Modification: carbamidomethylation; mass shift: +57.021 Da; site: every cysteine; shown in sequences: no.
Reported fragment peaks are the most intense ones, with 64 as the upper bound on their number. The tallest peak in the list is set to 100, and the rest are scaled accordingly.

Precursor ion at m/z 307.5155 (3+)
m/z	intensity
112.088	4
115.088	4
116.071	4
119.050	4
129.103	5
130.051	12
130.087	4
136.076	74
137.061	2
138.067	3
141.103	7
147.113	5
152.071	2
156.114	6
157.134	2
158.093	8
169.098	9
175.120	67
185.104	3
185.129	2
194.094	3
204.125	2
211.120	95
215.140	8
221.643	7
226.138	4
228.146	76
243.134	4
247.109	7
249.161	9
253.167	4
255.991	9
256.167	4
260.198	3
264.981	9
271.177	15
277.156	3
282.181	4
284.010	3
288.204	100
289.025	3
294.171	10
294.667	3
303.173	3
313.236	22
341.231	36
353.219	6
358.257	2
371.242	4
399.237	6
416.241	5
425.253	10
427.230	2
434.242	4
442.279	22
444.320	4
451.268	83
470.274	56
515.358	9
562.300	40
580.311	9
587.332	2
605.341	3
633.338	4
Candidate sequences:
  ARLEYLR, 99%
Formula: C41H69N13O11; Precursor mass error: +0.8 ppm; Share of listed intensity explained: 81%; Bonds covered: 6 of 6; Organism: Homo sapiens
What each peak is: 112.088: imm. R-NH3, 136.076: imm. Y, 158.093: y1-NH3, 175.120: y1, 211.120: b2-NH3, 215.140: int(LE-CO), 226.138: y3²⁺, 228.146: b2, 243.134: int(LE), 249.161: int(YL-CO), 271.177: y2-NH3, 277.156: int(YL), 288.204: y2, 313.236: a3, 341.231: b3, 399.237: int(RLE), 425.253: y6²⁺, 434.242: y3-NH3, 442.279: a4, 451.268: y3, 470.274: b4, 562.300: y4-H2O, 580.311: y4, 605.341: a5, 633.338: b5

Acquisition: Material from Homo sapiens was analysed. Digestion of the proteins employed trypsin. The technique used to fragment the peptides was HCD.